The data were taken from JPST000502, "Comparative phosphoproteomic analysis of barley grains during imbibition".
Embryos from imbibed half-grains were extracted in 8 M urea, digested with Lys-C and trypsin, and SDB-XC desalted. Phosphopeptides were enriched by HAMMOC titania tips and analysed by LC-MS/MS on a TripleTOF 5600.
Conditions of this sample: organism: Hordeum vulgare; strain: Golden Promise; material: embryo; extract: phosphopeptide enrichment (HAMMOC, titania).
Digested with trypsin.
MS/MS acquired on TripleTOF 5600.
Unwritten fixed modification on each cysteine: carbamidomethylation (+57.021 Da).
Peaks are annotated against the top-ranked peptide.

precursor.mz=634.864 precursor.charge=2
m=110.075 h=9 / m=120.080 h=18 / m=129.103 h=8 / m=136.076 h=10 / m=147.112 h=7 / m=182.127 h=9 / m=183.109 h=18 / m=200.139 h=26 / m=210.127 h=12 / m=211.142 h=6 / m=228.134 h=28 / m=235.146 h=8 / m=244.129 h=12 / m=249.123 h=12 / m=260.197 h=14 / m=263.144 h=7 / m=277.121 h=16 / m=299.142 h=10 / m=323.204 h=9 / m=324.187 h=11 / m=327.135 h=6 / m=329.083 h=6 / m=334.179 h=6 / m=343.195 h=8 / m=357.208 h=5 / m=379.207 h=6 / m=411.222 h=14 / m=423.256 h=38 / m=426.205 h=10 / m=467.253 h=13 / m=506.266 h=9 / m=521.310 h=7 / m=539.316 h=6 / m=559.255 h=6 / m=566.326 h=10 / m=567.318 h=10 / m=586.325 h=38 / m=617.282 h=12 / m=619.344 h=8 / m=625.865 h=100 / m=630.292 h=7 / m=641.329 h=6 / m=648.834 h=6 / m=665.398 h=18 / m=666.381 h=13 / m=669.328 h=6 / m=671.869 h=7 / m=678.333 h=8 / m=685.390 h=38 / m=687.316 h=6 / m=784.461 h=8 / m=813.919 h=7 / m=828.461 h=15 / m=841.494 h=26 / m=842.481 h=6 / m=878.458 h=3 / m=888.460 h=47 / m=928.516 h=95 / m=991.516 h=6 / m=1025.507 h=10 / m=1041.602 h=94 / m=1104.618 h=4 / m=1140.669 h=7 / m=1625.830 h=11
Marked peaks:
  147.112 y1 +K
  260.197 y2 +L
  423.256 y3 +Y
  586.325 y4 +Y
  685.390 y5 +V
  343.195 y5(2+)
  784.461 y6 +V
  841.494 y7 +G
  928.516 y8 +S
  1041.602 y9 +I
  521.310 y9(2+)
  1140.669 y10 +V
  228.134 b2 +QV
  129.103 y1-H2O
  210.127 b2-H2O
  323.204 b3-H2O
  324.187 b3-NH3
  411.222 b4-NH3
  467.253 b5-H2O
  566.326 b6-H2O
  567.318 b6-NH3
  665.398 b7-H2O
  666.381 b7-NH3
  828.461 b8-H2O
  991.516 b9-H2O
  1104.618 b10-H2O
  200.139 a2
  625.865 precursor-H2O(2+)
  244.129 int SGV
  299.142 int YY-CO
  327.135 int YY
  426.205 int VYY
  136.076 imm. Y
Candidate: QVISGVVYYLK
Reliability: 0.99
Other possibilities: -
Elemental formula: C61H97N13O16 | Bonds covered: 10 of 10 | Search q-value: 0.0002 | Precursor neutral mass: 1267.713 Da